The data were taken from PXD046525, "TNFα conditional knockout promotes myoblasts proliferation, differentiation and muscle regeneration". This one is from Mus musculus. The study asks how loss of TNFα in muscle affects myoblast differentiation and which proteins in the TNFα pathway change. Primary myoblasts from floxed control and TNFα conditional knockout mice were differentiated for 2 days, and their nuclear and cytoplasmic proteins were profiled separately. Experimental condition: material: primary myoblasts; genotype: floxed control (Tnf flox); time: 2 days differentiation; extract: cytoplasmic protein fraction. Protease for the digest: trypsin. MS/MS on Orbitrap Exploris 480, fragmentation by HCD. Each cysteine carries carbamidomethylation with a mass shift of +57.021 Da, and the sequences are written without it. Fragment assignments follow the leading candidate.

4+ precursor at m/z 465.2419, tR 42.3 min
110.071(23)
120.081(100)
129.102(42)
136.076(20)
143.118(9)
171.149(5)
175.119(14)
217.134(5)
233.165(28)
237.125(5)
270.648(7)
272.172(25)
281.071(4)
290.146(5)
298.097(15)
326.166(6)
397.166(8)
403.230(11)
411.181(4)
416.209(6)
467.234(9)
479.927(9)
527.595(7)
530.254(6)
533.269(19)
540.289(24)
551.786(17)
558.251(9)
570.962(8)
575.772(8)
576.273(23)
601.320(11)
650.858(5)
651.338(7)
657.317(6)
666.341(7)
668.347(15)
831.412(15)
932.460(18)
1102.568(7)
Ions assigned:
mz,ion
110.071,Imm-H
120.081,Imm-F
136.076,Imm-Y
175.119,y1
233.165,a2
270.648,y4++
290.146,y2
298.097,CH internal
326.166,y5-NH3++
397.166,CHV internal
403.230,y3
411.181,ICH internal
416.209,y6++
479.927,y12+++
530.254,a4
533.269,y13+++
540.289,y4
551.786,y9++
558.251,b4
570.962,y14+++
601.320,y10++
650.858,y11++
657.317,b5
668.347,y5
831.412,y6
932.460,y7
1102.568,y9
Best match: FICHVVGITYQHIDR
Estimated confidence: confident, 99%
Molecular formula: C84H128N24O22S; Precursor error: +1.6 ppm